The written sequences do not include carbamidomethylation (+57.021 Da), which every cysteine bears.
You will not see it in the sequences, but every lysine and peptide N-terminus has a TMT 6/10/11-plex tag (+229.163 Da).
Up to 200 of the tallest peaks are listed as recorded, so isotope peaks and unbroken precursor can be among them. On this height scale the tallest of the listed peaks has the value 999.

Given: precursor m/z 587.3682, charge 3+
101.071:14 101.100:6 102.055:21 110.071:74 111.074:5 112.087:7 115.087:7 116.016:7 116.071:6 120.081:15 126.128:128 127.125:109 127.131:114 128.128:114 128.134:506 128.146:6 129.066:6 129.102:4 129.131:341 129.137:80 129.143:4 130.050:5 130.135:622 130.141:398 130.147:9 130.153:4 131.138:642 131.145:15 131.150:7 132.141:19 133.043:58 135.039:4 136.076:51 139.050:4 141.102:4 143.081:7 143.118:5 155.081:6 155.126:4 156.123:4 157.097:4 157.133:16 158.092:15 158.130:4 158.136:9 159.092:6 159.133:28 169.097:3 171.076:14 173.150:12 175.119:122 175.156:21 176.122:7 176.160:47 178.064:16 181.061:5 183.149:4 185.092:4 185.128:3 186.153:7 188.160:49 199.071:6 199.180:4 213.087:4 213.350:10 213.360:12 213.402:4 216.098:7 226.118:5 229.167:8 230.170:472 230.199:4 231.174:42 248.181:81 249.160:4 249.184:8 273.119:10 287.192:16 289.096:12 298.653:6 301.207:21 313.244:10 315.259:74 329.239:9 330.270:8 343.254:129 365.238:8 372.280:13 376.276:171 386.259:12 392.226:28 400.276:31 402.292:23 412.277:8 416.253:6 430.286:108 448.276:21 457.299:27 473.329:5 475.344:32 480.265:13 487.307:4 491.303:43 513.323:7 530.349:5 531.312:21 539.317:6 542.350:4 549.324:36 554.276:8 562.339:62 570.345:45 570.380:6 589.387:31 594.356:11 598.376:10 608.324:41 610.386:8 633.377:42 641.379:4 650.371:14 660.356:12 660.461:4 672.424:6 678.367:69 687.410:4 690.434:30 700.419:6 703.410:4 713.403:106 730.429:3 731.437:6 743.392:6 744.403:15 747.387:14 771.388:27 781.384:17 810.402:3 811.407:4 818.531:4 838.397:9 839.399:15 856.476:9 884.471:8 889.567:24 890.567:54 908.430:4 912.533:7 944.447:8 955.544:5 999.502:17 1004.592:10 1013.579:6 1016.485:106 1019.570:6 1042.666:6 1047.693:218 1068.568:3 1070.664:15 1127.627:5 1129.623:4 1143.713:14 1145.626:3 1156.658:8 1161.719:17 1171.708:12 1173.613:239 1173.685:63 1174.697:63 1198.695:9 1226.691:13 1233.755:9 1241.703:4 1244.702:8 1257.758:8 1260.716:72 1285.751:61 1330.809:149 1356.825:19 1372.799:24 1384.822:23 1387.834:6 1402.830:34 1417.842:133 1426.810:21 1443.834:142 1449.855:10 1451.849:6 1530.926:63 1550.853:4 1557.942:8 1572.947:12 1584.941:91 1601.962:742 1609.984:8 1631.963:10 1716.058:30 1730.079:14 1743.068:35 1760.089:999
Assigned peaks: y1 376.276 | y2 475.344 | y3 589.387 | y4 690.434 | y5 1047.693 | y7 1233.755 | y8 1330.809 | y9 1417.842 | b1 343.254 | b2 430.286 | b4 598.376 | b5 713.403 | b6 1070.664 | b7 1171.708 | b8 1285.751 | b9 1384.822 | y4-H2O 672.424 | y9-H2O²⁺ 700.419 | b2-H2O 412.277 | a1 315.259 | a2 402.292 | a4 570.380 | a6 1042.666 | a7 1143.713 | a8 1257.758 | a9 1356.825 | prec 1760.089 | internal PADK 641.379 | internal PADKTN 856.476 | whole tag 230.170 | tag reporter 126.128 | tag reporter 127.125 | tag reporter 127.131 | tag reporter 128.128 | tag reporter 128.134 | tag reporter 129.131 | tag reporter 129.137 | tag reporter 129.143 | tag reporter 130.135 | tag reporter 130.141 | tag reporter 130.147 | tag reporter 131.138 | tag reporter 131.145 | tag reporter 131.150 | tag reporter+i 132.141 | whole tag+i 231.174
Ranked matches:
  LSPADKTNVK - 99%
Mods: only the fixed ones
Formula: C70[13C]12H141N16[15N]3O22
Intensity explained: 62%
Backbone bonds with an ion: 9 of 9
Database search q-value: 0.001
Precursor neutral mass: 1759.083 Da
Specificity: one end was not made by the enzyme
Order taken from the database: none

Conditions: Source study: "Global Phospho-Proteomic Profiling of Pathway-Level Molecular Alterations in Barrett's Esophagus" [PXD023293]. The sample was sourced from Homo sapiens. Sample details: material: esophageal biopsy; multiplexed: Barrett's esophagus, paired adjacent normal and non-Barrett's control biopsies. Protein digestion was performed with trypsin. Data acquired on Q Exactive HF-X. The peak lists were processed by MaxQuant, which moves fragments of known charge to their 1+ m/z.